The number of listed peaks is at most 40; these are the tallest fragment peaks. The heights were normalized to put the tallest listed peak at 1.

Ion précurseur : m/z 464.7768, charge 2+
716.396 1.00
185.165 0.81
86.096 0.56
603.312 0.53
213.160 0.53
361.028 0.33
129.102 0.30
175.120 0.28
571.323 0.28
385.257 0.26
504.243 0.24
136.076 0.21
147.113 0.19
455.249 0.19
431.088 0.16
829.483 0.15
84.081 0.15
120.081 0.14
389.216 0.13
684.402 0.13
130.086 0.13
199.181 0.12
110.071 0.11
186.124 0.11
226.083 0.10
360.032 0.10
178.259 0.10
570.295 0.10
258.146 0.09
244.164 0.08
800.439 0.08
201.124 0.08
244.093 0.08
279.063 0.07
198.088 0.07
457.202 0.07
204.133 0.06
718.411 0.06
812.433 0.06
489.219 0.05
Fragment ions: Imm-K-NH3 = 84.081, Imm-L/I = 86.096, y(1)-H2O = 129.102, y(1)-NH3 = 130.086, y(1) = 147.113, a(2) = 185.165, b(2) = 213.160, y(2)-NH3 = 258.146, y(3) = 389.216, internal-VDNQ = 457.202, y(4) = 504.243, y(5) = 603.312, y(6) = 716.396, y(7) = 829.483
Ranked matches: {"VLIVDNQK": 0.99}
Modifications: none
Chemical formula: C41H73N11O13
Theoretical neutral mass: 927.5389 Da
Explained intensity: 59%
Bond coverage: 6 of 7
Observed mass: 927.539 Da
Order not shown by the fragments: N6-Q7

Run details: Sample conditions: organism: Saccharomyces cerevisiae. The protein sample was treated with trypsin for digestion. Fragmentation | HCD.